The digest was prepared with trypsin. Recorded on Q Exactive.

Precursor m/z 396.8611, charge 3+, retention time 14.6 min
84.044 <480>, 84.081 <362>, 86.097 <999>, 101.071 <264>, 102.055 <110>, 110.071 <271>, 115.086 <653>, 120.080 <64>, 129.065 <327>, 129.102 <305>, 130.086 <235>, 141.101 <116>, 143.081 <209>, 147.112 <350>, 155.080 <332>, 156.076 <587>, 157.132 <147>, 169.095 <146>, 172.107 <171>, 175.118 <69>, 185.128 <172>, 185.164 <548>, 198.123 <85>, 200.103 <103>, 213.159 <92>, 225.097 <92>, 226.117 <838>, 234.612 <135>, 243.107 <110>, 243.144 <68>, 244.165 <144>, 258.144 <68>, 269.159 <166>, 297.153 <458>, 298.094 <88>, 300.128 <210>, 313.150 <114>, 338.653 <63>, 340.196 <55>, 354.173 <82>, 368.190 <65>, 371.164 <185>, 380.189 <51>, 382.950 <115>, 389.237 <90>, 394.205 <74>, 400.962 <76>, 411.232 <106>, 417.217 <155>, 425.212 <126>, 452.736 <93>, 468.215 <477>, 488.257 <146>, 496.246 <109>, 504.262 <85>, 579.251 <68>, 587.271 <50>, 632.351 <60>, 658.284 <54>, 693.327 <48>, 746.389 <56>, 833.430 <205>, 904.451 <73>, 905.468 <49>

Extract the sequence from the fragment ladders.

For the precursor at m/z 396.8611 in charge state 3+, the neutral mass is 1187.561 Da.

Series: y; read from: C-terminus; start: water plus a proton (19.018):
y1 156.076: +137.058 = H
y2 243.107: +87.031 = S
y3 300.128: +57.021 = G
y4 371.164: +71.036 = A
y5 468.215: +97.051 = P
y7 693.327: +225.112 = maybe P + Q; order not shown
Spacing between the final y ion and MH+: 495.24 = a gap of unknown composition

b ions: N-terminus first, starting mass one proton (1.007):
b(n) 129.065: +128.058 = maybe Q, or A + G; order not shown
b(n) 200.103: +71.038 = A
b(n) 297.153: +97.050 = P
b(n) 354.173: +57.020 = G
b(n) 425.212: +71.039 = A
b(n) 496.246: +71.034 = A

These singly charged ions give only part of the sequence: (128.058 Da)APGAA(225.112 Da)PAGSH.

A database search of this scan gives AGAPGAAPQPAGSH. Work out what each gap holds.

AG weighs 128.059, for the gap of 128.058.
PQ weighs 225.111, for the gap of 225.112.
Whole peptide: calculated 1187.568 Da, measured 1187.561.

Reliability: high
What each peak is: 84.04 = immonium Q-NH3, 101.07 = a(2), 110.07 = immonium H, 129.07 = b(2), 156.08 = y(1), 172.11 = a(3), 200.10 = b(3), 225.10 = y(2)-H2O, 226.12 = internal-GAP, 234.61 = y(5)(2+), 243.11 = y(2), 269.16 = a(4), 297.15 = b(4), 300.13 = y(3), 313.15 = internal-PAGS, 338.65 = y(7)-NH3(2+), 354.17 = b(5), 368.19 = internal-AAPQ, 371.16 = y(4), 394.21 = internal-APQP, 425.21 = b(6), 468.22 = y(5), 496.25 = b(7), 579.25 = y(6)-NH3, 693.33 = y(7)